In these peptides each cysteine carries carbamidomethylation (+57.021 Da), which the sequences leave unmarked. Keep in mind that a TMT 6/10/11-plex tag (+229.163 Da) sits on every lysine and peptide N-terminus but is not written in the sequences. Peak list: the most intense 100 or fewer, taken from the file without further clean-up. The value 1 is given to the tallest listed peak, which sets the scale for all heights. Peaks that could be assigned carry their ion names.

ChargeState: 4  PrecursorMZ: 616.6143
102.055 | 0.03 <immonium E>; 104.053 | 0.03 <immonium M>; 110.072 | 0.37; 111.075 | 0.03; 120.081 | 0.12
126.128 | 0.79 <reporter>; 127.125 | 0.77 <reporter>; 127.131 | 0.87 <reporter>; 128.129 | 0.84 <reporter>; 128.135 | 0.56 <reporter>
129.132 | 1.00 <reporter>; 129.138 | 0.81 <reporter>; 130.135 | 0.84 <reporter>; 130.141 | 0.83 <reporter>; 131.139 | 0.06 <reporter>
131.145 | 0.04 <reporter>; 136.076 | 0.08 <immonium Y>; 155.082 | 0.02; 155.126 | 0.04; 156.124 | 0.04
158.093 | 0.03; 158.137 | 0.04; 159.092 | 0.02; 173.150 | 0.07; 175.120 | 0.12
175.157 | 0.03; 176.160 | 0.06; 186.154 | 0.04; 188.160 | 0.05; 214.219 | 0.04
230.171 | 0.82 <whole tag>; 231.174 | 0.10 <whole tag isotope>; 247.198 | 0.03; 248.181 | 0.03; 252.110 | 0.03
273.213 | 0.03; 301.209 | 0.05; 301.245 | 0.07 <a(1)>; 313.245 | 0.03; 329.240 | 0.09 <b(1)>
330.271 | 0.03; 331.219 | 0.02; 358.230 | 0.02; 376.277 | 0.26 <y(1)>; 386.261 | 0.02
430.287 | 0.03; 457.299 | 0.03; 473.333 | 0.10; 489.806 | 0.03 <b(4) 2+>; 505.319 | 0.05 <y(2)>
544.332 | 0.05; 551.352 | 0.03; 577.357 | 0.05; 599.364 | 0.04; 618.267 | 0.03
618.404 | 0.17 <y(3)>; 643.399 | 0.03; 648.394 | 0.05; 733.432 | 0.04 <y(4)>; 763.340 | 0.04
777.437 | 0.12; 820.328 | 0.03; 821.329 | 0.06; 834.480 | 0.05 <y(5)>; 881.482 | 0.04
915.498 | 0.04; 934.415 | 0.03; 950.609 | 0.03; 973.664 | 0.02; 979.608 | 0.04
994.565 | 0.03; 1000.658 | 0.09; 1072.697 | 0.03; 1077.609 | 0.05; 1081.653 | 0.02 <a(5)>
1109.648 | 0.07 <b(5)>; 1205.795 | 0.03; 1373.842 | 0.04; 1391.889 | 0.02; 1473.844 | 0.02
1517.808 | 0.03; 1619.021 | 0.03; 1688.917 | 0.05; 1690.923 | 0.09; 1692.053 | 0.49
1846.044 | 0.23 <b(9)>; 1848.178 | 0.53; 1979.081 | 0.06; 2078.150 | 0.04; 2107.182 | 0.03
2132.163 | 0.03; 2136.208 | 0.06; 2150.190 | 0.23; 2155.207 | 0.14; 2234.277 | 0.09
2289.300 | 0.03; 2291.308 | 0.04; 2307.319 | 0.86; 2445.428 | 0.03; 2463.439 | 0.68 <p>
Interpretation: VYKEMYKTDLEK
Certainty: 0.90
Calculated mass: 2462.4266 Da
Bond coverage: 8 of 11
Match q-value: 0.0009
Order taken from the database: Y2-E4, Y6-K7

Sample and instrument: The sample was obtained from Homo sapiens. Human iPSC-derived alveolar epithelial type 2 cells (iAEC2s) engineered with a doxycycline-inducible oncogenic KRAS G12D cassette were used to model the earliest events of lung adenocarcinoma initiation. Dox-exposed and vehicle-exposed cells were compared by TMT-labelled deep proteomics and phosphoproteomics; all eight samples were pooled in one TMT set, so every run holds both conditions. Experimental condition: strain: iPSC line with NKX2-1 GFP and SFTPC tdTomato reporters; material: iPSC-derived alveolar epithelial type 2 cells; genotype: doxycycline-inducible KRAS G12D in AAVS1; extract: whole proteome; tmt mix: doxycycline vs vehicle. Digestion was done with trypsin. Mass spectrometer used: Q Exactive HF-X. Note that fragments of known charge are reported as if singly charged.